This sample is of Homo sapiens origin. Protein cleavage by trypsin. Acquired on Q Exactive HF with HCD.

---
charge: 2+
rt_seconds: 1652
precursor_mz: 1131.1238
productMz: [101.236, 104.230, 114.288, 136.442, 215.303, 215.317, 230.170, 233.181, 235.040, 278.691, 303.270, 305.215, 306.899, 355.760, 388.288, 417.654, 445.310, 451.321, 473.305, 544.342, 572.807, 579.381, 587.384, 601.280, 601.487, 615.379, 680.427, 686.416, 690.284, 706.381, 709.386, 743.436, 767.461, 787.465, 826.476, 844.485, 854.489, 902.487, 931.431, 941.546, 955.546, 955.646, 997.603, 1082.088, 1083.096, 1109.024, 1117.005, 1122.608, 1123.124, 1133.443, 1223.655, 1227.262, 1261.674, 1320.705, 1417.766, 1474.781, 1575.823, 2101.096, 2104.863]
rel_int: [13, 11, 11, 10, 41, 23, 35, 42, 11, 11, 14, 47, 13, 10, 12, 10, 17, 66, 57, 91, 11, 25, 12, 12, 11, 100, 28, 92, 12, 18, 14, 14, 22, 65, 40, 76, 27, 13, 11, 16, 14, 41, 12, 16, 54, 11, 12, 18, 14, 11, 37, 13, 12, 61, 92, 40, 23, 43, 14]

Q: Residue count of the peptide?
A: The peptide is 18 residues long.

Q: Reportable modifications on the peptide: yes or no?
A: Yes, the peptide carries a TMTpro tag on the N-terminus and a TMTpro tag on K18.

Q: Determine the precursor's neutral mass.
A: By the relation M = (m/z − 1.00728) × 2, M is 2260.233 Da.

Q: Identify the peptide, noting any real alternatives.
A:
1) [TMTpro]-PAAAATGPPPGNTSSTQK[TMTpro] (very high, 99%)

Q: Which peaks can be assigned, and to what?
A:
| m/z | ion |
|---|---|
| 451.321 | y_1 |
| 579.381 | y_2 |
| 680.427 | y_3 |
| 767.461 | y_4 |
| 854.489 | y_5 |
| 955.546 | y_6 |
| 1223.655 | y_9 |
| 1320.705 | y_10 |
| 1417.766 | y_11 |
| 709.386 | y_11^2 |
| 1474.781 | y_12 |
| 1575.823 | y_13 |
| 473.305 | b_2 |
| 544.342 | b_3 |
| 615.379 | b_4 |
| 686.416 | b_5 |
| 787.465 | b_6 |
| 844.485 | b_7 |
| 941.546 | b_8 |
| 826.476 | b_7-H2O |
| 445.310 | a_2 |
| 587.384 | a_4 |
| 1122.608 | p-NH3^2 |
| 305.215 | cleaved tag |